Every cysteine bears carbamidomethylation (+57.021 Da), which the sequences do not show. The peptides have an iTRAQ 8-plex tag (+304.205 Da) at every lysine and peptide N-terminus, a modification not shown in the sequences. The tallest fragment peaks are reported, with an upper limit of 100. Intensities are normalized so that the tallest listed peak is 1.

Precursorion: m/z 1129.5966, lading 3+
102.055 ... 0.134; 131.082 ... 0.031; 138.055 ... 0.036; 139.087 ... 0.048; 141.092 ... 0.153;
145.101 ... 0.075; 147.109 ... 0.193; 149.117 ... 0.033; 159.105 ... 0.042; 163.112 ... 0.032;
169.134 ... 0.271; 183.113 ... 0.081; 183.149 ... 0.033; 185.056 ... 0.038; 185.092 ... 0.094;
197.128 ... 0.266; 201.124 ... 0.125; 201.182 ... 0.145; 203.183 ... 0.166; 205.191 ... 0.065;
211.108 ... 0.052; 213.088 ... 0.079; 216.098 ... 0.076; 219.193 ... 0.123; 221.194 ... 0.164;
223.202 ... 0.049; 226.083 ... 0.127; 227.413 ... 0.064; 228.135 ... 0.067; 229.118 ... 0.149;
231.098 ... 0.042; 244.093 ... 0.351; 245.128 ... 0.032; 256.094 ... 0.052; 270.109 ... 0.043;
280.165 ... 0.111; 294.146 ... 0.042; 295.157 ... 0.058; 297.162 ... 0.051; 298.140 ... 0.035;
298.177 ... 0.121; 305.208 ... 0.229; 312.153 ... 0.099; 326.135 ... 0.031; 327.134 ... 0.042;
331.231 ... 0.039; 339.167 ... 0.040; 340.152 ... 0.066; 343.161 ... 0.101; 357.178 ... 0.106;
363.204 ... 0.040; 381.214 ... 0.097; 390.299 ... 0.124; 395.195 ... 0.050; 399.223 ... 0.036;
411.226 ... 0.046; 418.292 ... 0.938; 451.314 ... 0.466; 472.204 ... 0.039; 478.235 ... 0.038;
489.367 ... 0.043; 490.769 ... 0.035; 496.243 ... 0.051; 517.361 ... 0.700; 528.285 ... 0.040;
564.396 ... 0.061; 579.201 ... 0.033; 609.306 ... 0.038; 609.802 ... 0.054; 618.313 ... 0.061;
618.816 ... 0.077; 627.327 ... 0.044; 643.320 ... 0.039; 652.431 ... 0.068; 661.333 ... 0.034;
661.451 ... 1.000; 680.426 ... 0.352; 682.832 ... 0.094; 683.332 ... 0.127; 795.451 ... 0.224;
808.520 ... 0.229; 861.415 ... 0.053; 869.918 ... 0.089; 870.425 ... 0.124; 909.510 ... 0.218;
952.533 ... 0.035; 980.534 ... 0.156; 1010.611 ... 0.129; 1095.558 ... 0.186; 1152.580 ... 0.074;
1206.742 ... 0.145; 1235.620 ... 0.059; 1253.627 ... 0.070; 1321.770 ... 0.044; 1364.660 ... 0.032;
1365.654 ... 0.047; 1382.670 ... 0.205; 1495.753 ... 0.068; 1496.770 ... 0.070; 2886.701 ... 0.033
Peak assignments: 451.314 = y1 +K, 564.396 = y2 +L, 661.451 = y3 +P, 331.231 = y3^2, 808.520 = y4 +F, 1010.611 = y6 +TT, 1206.742 = y8 +PV, 1321.770 = y9 +D, 418.292 = b1 +I, 517.361 = b2 +V, 680.426 = b3 +Y, 795.451 = b4 +N[Deamidated], 980.534 = b6 +NA, 1095.558 = b7 +D, 1152.580 = b8 +G, 1253.627 = b9 +T, 1382.670 = b10 +E, 1495.753 = b11 +I, 1235.620 = b9-18, 1364.660 = b10-18, 1365.654 = b10-17, 390.299 = a1, 489.367 = a2, 652.431 = a3, 952.533 = a6, 169.134 = int. PV-28, 183.113 = int. VT-18, 185.092 = int. DP-28, 197.128 = int. PV, 201.124 = int. VT, 211.108 = int. EV-18, 213.088 = int. DP, 216.098 = int. NE-28, 226.083 = int. NE-18, 228.135 = int. IN, 229.118 = int. EV, 231.098 = int. TE, 244.093 = int. NE, 245.128 = int. FP, 280.165 = int. PVT-18, 298.177 = int. PVT, 312.153 = int. VDP, 339.167 = int. EIN-18, 343.161 = int. NEV, 357.178 = int. EIN, 399.223 = int. PVTT, 472.204 = int. NEVE, 102.055 = immonium E
Proposed peptide: IVYN[Deamidated]NADGTEINEVEVDPVTTFPLK
Reliability: 98%
Modified residues: deamidation on N4; Calculated mass: 3385.7754 Da; Organism: Capra hircus; Residues whose order the peaks leave open: N5-A6, N12-V16, P18-V19

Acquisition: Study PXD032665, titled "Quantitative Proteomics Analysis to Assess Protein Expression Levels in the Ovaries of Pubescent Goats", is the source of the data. Sample species: Capra hircus. Sample conditions: strain: Anhui white goat; material: ovary; itraq mix: prepubertal and pubertal ovaries. Proteolytic enzyme: trypsin. What were the spectra measured on? Q Exactive HF.